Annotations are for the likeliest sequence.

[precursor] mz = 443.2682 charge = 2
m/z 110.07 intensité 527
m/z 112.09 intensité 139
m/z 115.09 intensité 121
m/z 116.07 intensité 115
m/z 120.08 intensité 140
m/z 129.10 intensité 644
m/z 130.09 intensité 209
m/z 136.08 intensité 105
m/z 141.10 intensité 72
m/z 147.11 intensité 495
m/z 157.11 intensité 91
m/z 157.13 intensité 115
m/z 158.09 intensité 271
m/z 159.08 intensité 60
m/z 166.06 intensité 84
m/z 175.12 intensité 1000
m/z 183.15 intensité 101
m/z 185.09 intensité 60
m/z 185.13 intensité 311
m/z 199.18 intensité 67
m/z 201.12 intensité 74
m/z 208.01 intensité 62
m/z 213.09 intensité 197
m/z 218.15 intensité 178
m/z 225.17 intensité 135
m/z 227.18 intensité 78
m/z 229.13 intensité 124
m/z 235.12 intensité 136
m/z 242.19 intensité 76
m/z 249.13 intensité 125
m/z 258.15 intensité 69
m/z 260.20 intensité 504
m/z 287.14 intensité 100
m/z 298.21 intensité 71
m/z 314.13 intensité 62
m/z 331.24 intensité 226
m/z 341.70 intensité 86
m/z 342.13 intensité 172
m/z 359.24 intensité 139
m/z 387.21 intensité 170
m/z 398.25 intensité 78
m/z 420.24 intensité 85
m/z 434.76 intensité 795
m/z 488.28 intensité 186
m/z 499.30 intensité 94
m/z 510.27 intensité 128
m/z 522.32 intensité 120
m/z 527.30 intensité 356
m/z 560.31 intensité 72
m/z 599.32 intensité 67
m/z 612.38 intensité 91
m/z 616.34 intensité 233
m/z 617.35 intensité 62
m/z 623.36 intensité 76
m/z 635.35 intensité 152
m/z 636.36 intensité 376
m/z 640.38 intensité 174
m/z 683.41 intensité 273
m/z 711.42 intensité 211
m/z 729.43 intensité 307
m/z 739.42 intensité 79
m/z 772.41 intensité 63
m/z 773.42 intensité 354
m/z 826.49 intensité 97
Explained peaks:
- y1 +R, 175.12
- y3 +LA, 359.24
- y4 +E, 488.28
- y5 +Q, 616.34
- y6 +L, 729.43
- b3 +RLQ, 398.25
- b4 +E, 527.30
- b5 +L, 640.38
- b6 +A, 711.42
- y1-H2O, 157.11
- y1-NH3, 158.09
- y2-NH3, 229.13
- y5-NH3, 599.32
- b4-NH3, 510.27
- a4, 499.30
- a5, 612.38
- p-NH3(2+), 434.76
- immonium R-NH3, 112.09
Top hit: RLQELAR (confident)
Mods: none; Molecular formula: C37H68N14O11; Calculated mass: 884.5192 Da; Precursor mass error: +3.0 ppm; Bond coverage: 6 of 6; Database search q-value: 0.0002; Organism: Homo sapiens

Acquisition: The proteins had been digested by trypsin. Setup: Orbitrap Fusion Lumos, HCD.